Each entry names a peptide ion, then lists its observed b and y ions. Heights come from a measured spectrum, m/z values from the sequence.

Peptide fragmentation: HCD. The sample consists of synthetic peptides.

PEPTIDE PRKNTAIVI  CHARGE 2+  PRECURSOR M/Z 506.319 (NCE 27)
440.772:100.0% = b8(2+)
391.238:79.0% = b7(2+)
781.468:57.0% = b7
231.170:34.0% = y2
334.696:15.0% = b6(2+)
668.384:15.0% = b6
880.536:10.0% = b8
132.102:7.0% = y1
254.161:3.0% = b2
597.347:3.0% = b5
344.254:1.0% = y3
496.299:1.0% = b4

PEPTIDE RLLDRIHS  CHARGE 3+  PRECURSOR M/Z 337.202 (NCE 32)
327.706:100.0% = b5(2+)
498.303:24.0% = b4
106.050:14.0% = y1
270.192:14.0% = b2
383.277:8.0% = b3
243.109:5.0% = y2
384.248:5.0% = b6(2+)
452.777:3.0% = b7(2+)
627.321:2.0% = y5
740.405:2.0% = y6
767.489:2.0% = b6
256.651:1.0% = y4(2+)

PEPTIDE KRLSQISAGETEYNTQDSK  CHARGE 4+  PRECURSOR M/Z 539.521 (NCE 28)
650.846:100.0% = b12(2+)
692.321:60.2% = y6
535.801:57.0% = b10(2+)
586.325:49.5% = b11(2+)
855.384:45.2% = y7
578.278:38.7% = y5
234.145:22.6% = y2
471.280:16.1% = b9(2+)
349.172:12.9% = y3
477.230:12.9% = y4
732.378:11.8% = b13(2+)
442.769:10.8% = b8(2+)
147.113:8.6% = y1
560.285:7.5% = b15(3+)
613.378:7.5% = b5
726.462:7.5% = b6
789.400:7.5% = b14(2+)
428.196:6.5% = y7(2+)
363.735:5.4% = b6(2+)
813.494:5.4% = b7
289.643:4.3% = y5(2+)
346.664:4.3% = y6(2+)
407.251:4.3% = b7(2+)
884.531:4.3% = b8
984.427:4.3% = y8
941.553:3.2% = b9

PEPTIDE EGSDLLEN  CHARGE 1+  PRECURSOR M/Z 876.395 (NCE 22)
744.341:100.0% = b7
615.298:72.0% = b6
502.214:28.0% = b5
375.187:16.0% = y3
389.130:6.0% = b4
488.271:6.0% = y4
603.298:6.0% = y5

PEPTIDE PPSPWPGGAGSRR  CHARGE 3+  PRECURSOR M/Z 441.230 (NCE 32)
612.815:100.0% = y12(2+)
520.773:85.0% = y10(2+)
379.207:72.0% = y8(2+)
564.289:58.0% = y11(2+)
757.406:27.0% = y8
472.246:19.0% = y9(2+)
175.119:12.0% = y1
565.277:10.0% = b5
282.145:7.0% = b3
195.113:6.0% = b2
660.354:4.0% = y7
475.274:2.0% = y4
603.332:2.0% = y6
943.486:2.0% = y9
302.170:1.0% = y6(2+)
330.680:1.0% = y7(2+)
776.373:1.0% = b8
1040.538:1.0% = y10

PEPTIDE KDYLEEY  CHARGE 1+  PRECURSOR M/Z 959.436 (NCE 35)
244.129:100.0% = b2
407.193:78.0% = b3
520.277:47.0% = b4
182.081:43.0% = y1
649.319:40.0% = b5
778.362:28.0% = b6
311.124:8.0% = y2
440.166:4.0% = y3

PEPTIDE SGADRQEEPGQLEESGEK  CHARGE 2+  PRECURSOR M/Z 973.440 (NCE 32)
873.370:100.0% = b8
1073.511:57.0% = y10
420.209:52.0% = y4
549.251:33.0% = y5
1155.503:33.0% = b11
1397.629:29.0% = b13
744.327:28.0% = b7
1526.672:27.0% = b14
808.382:26.0% = y14(2+)
333.177:24.0% = y3
678.294:23.0% = y6
1268.587:22.0% = b12
147.113:21.0% = y1
791.378:21.0% = y7
1799.768:11.0% = b17
634.797:10.0% = b12(2+)
1027.444:10.0% = b10
487.226:9.0% = b5
578.255:9.0% = b11(2+)
1202.554:8.0% = y11
276.155:7.0% = y2
901.414:7.0% = y16(2+)
976.458:7.0% = y9
1613.704:7.0% = b15
615.284:5.0% = b6
919.437:5.0% = y8
1670.725:5.0% = b16
699.318:4.0% = b13(2+)
763.840:4.0% = b14(2+)
900.388:4.0% = b17(2+)
331.125:3.0% = b4
865.895:3.0% = y15(2+)
929.924:3.0% = y17(2+)
970.422:3.0% = b9
145.061:2.0% = b2
1459.655:2.0% = y13

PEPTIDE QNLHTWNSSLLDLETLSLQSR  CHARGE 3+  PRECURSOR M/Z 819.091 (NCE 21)
590.326:100.0% = y5
705.344:73.0% = b12(2+)
804.457:72.0% = y7
933.500:66.0% = y8
826.407:45.0% = b14(2+)
703.410:40.0% = y6
503.294:37.0% = y4
390.210:35.0% = y3
761.886:33.0% = b13(2+)
876.931:30.0% = b15(2+)
1161.611:28.0% = y10
262.151:25.0% = y2
647.831:18.0% = b11(2+)
976.989:14.0% = b17(2+)
1046.584:14.0% = y9
175.119:10.0% = y1
534.747:10.0% = b9(2+)
1181.570:10.0% = b10
1097.561:9.0% = b19(2+)
1274.695:9.0% = y11
637.851:6.0% = y11(2+)
523.796:4.0% = y9(2+)
894.422:4.0% = b7
981.454:4.0% = b8
1068.486:4.0% = b9
1294.654:4.0% = b11
1409.681:4.0% = b12

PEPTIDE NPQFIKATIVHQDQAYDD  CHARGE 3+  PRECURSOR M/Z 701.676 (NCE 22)
846.447:100.0% = b15(2+)
927.979:69.8% = b16(2+)
249.072:67.4% = y2
985.492:27.9% = b17(2+)
810.928:25.6% = b14(2+)
134.045:20.9% = y1
412.135:11.6% = y3
746.899:7.0% = b13(2+)
483.172:4.7% = y4
600.314:4.7% = b5
689.385:4.7% = b12(2+)
487.230:2.3% = b4

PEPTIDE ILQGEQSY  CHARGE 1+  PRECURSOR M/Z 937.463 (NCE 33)
227.175:100.0% = b2
355.234:96.2% = b3
182.081:81.0% = y1
397.172:64.6% = y3
269.113:49.4% = y2
541.298:48.1% = b5
412.255:36.7% = b4
711.294:25.3% = y6
669.357:22.8% = b6
756.389:20.3% = b7
824.378:20.3% = y7

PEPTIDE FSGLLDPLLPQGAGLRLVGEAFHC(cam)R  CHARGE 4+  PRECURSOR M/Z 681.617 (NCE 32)
884.457:100.0% = y16(2+)
589.974:23.0% = y16(3+)
771.902:14.0% = y14(2+)
940.999:12.0% = y17(2+)
697.714:8.0% = y19(3+)
835.931:8.0% = y15(2+)
292.129:7.0% = b3
843.461:6.0% = b8
1046.068:6.0% = y19(2+)
405.213:5.0% = b4
235.108:4.0% = b2
627.669:4.0% = y17(3+)
633.324:4.0% = b6
997.541:3.0% = y18(2+)
518.297:2.0% = b5
707.872:2.0% = y12(2+)
730.377:2.0% = b7
743.391:2.0% = y13(2+)
956.545:2.0% = b9
175.119:1.0% = y1
690.314:1.0% = y5
1103.581:1.0% = y20(2+)

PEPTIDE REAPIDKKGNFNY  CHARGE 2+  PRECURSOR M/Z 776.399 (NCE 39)
682.352:100.0% = b6
567.325:21.0% = b5
357.188:20.0% = b3
810.447:18.0% = b7
286.151:15.0% = b2
498.285:14.0% = b9(2+)
555.307:7.0% = b10(2+)
938.542:7.0% = b8
296.124:6.0% = y2
469.775:6.0% = b8(2+)
628.841:6.0% = b11(2+)
182.081:4.0% = y1
685.862:3.0% = b12(2+)
742.352:3.0% = y6
870.447:2.0% = y7
995.563:2.0% = b9
1109.606:2.0% = b10

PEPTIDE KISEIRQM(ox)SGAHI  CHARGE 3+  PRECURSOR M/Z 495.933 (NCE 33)
622.806:100.0% = y11(2+)
269.161:44.3% = y2
679.348:42.1% = y12(2+)
514.769:17.1% = y9(2+)
609.319:17.1% = b11(2+)
242.186:8.0% = b2
484.251:8.0% = y5
132.102:6.8% = y1
458.227:5.7% = y8(2+)
579.290:5.7% = y10(2+)
677.848:5.7% = b12(2+)
397.219:4.5% = y4
573.800:4.5% = b10(2+)
340.198:3.4% = y3

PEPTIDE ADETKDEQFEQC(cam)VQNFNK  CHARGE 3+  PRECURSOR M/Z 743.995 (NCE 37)
187.071:100.0% = b2
522.267:94.0% = y4
261.156:93.0% = y2
917.385:73.0% = b8
650.326:72.0% = y5
749.394:68.0% = y6
909.425:58.0% = y7
408.224:57.0% = y3
660.284:45.0% = b6
789.326:43.0% = b7
147.113:42.0% = y1
1037.483:32.0% = y8
316.114:29.0% = b3
417.162:28.0% = b4
1064.453:15.0% = b9
661.281:14.0% = b11(2+)
1166.526:14.0% = y9
459.196:13.0% = b8(2+)
545.257:13.0% = b5
1193.496:13.0% = b10
532.730:5.0% = b9(2+)
741.296:5.0% = b12(2+)
1321.554:5.0% = b11
597.251:4.0% = b10(2+)
843.365:4.0% = y13(2+)
1022.457:4.0% = y16(2+)
1313.594:4.0% = y10